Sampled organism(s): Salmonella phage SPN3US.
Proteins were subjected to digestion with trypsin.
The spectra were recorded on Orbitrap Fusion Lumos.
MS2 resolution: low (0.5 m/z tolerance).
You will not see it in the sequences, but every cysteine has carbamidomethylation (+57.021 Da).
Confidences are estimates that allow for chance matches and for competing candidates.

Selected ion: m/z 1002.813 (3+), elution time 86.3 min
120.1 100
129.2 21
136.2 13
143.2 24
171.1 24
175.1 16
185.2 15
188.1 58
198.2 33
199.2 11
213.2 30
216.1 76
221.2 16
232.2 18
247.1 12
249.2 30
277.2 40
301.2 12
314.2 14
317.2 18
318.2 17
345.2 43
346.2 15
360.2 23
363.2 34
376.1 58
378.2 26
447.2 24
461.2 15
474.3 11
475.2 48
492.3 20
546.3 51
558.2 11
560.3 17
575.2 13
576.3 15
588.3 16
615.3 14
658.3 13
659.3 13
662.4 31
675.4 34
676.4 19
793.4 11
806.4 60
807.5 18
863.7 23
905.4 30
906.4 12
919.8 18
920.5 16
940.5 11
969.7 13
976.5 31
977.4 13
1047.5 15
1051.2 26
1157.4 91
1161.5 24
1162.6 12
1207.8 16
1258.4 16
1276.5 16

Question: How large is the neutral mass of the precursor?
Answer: The m/z less the proton mass (1.00728), all multiplied by 3, is 3005.417 Da.

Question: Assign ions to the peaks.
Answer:
- 175.1: y1 +R
- 232.2: y2 +G
- 546.3: y6
- 675.4: y7 +E
- 806.4: y8 +M
- 905.4: y9 +V
- 976.5: y10 +A
- 1047.5: y11 +A
- 1161.5: y12 +N
- 1276.5: y13 +D
- 863.7: y17 2+
- 969.7: y19 2+ +VL
- 1051.2: y20 2+ +Y
- 1157.4: y22 2+ +PD
- 1207.8: y23 2+ +T
- 1258.4: y24 2+ +T
- 216.1: b2 +NT
- 363.2: b3 +F
- 492.3: b4 +E
- 314.2: y3-NH3
- 198.2: b2-H2O
- 345.2: b3-H2O
- 474.3: b4-H2O
- 575.2: b5-H2O
- 188.1: a2
- 576.3: b5-NH3 or y17 3+
- 120.1: Imm-F
- 136.2: Imm-Y
- 676.4: y7 isotope
- 807.5: y8 isotope
- 977.4: y10 isotope
- 1162.6: y12 isotope

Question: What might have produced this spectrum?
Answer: NTFETTPDYVLSAYKDNAAVMEGSAVGR 99%

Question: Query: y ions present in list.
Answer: y1, y2, y6, y7, y8, y9, y10, y11, y12, y13, y17, y19, y20, y22, y23 and y24.

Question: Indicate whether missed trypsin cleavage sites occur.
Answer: 1 skipped, after K15.